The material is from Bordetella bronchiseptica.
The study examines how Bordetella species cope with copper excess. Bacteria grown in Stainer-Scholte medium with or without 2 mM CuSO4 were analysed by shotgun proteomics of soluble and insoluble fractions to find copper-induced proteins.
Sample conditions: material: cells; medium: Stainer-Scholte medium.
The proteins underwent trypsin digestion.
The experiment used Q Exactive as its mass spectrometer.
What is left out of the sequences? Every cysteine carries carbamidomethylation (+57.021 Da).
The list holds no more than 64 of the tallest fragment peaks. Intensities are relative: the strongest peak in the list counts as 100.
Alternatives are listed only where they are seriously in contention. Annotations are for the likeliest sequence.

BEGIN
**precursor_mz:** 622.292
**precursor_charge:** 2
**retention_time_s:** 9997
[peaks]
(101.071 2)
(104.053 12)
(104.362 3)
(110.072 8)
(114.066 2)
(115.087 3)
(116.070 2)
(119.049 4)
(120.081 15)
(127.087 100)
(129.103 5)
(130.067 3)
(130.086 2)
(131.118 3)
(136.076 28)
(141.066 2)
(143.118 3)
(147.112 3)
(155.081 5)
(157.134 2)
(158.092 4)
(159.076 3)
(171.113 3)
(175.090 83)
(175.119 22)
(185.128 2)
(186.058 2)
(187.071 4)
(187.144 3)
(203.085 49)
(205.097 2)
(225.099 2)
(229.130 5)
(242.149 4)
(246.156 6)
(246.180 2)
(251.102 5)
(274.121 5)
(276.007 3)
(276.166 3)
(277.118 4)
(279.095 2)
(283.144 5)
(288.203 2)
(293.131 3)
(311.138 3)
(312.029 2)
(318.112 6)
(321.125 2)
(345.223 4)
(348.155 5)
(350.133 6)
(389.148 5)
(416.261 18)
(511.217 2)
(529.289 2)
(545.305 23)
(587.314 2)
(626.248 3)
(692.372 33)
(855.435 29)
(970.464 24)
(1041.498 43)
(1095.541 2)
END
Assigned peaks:
m/z 175.119: y1+ +R
m/z 246.156: y2+ +A
m/z 345.223: y3+ +V
m/z 416.261: y4+ +A
m/z 545.305: y5+ +E
m/z 692.372: y6+ +F
m/z 855.435: y7+ +Y
m/z 970.464: y8+ +D
m/z 1041.498: y9+ +A
m/z 203.085: b2+ +AM
m/z 274.121: b3+ +A
m/z 389.148: b4+ +D
m/z 158.092: y1-NH3+
m/z 229.130: y2-NH3+
m/z 175.090: a2+
m/z 143.118: int AV-CO
m/z 159.076: int AD-CO
m/z 171.113: int AV
m/z 187.071: int AD
m/z 242.149: int AVA
m/z 251.102: int DY-CO
m/z 277.118: int FE
m/z 279.095: int DY
m/z 283.144: int YF-CO
m/z 311.138: int YF
m/z 318.112: int MAD
m/z 348.155: int FEA
m/z 350.133: int ADY
m/z 511.217: int YFEA
m/z 104.053: M immonium
m/z 120.081: F immonium
m/z 136.076: Y immonium
Best candidate: AMADYFEAVAR
Assignment confidence: 0.99
Lower-ranked matches: none
Monoisotopic mass: 1242.5703 Da | Matched intensity: 71% | Bonds covered: 9 of 10 | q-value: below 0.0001 | Source protein: Aspartyl/glutamyl-tRNA(Asn/Gln) amidotransferase subunit B (gatB, Q7WEV0) | Residues: 329-339 | Protein's organism: Bordetella bronchiseptica